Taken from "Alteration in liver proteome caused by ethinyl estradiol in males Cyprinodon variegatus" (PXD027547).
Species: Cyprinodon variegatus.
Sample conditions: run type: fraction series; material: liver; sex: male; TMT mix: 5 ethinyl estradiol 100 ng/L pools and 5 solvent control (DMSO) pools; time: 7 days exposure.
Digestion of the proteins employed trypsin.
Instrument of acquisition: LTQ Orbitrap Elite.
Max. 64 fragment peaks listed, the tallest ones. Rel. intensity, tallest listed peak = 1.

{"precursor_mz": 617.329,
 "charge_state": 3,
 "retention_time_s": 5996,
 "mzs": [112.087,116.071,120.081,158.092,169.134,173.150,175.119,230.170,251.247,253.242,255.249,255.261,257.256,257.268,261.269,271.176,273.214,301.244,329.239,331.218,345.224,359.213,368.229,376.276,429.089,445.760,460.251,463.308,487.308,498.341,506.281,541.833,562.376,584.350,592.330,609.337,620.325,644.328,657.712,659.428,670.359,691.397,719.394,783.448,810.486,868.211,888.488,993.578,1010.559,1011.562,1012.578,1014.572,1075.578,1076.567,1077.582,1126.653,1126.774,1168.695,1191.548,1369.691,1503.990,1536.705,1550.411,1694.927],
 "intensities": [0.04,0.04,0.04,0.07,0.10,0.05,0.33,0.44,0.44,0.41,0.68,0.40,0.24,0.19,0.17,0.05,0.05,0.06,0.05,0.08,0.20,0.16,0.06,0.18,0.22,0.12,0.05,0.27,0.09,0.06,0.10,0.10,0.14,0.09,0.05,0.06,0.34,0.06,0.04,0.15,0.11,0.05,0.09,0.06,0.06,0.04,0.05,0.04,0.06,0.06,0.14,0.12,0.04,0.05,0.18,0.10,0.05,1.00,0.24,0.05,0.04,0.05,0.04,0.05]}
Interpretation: (tmt)-EFNVNEGGDPVSK(tmt)
How sure: 0.99
Other contenders: -
Formula: C75[13C]8H130N18[15N]2O27
Explained intensity: 25%
Bonds covered: 8 of 12
Neutral mass: 1848.965 Da
Stretches of unproven order: N5-D9
Ion assignments: 230.170 = cleaved tag, 620.325 = b3, 463.308 = y2, 1191.548 = b9, 376.276 = y1, 359.213 = b1, 659.428 = y4, 562.376 = y3, 506.281 = b2, 719.394 = b4, 331.218 = a1, 691.397 = a4, 592.330 = a3, 120.081 = imm. F